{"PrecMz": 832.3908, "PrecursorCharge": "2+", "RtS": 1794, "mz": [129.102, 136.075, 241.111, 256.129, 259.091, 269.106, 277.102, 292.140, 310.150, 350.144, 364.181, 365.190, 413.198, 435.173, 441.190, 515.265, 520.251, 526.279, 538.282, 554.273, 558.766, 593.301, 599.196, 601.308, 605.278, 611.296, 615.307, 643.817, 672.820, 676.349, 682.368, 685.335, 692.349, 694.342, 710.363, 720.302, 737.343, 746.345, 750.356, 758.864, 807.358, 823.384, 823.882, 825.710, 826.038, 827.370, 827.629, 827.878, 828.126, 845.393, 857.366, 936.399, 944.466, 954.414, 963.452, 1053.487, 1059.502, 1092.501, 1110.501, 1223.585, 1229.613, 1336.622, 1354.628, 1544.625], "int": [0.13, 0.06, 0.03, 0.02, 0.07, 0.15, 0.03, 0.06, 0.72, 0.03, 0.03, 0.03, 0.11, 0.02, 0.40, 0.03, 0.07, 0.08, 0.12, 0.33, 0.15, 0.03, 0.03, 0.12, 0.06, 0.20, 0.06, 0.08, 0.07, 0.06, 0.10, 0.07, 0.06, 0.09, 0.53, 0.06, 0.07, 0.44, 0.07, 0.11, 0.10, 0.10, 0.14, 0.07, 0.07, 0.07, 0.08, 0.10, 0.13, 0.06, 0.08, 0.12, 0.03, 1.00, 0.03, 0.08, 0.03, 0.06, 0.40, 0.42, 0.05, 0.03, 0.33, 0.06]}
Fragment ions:
277.10 y2 +EE
435.17 y4 +GT
605.28 y6 +GI
720.30 y7 +D
857.37 y8 +H
954.41 y9 +P
1053.49 y10 +V
1110.50 y11 +G
1223.59 y12 +L
1354.63 y13 +M
746.35 y14(2+) +H
310.15 b3 +TAH
441.19 b4 +M
554.27 b5 +L
611.30 b6 +G
710.36 b7 +V
944.47 b9 +PH
1059.50 b10 +D
558.77 b11(2+) +G
1229.61 b12 +I
615.31 b12(2+)
643.82 b13(2+) +G
694.34 b14(2+) +T
758.86 b15(2+) +E
259.09 y2-H2O
936.40 y9-H2O
1092.50 y11-H2O
1336.62 y13-H2O
737.34 y14-H2O(2+)
292.14 b3-H2O
692.35 b7-H2O
685.34 b14-H2O(2+)
413.20 a4
526.28 a5
682.37 a7
823.38 parent-H2O(2+)
823.88 parent-NH3(2+)
241.11 int HM-CO
269.11 int HM
350.14 int PHD
520.25 int PHDGI
Rank 1: TAHMLGVPHDGIGTEE (confident, 99%)
Mods: none | Formula: C70H110N20O25S | Precursor error: -0.1 ppm | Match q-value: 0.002 | Neutral mass: 1662.767 Da

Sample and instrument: Venom (10 µg) reduced, alkylated, digested with trypsin/Glu-C/chymotrypsin at high and low ratios (MELD), pooled; nanoLC (HSS T3 C18) on Q Exactive Plus, positive mode, Top12 DDA. Experimental condition: organism: Tityus metuendus; material: crude soluble venom; extract: multi-enzymatic limited digestion (trypsin, Glu-C, chymotrypsin); method: nanoLC-MS/MS, Q Exactive Plus, positive mode, DDA Top12. How were the ions fragmented? By HCD.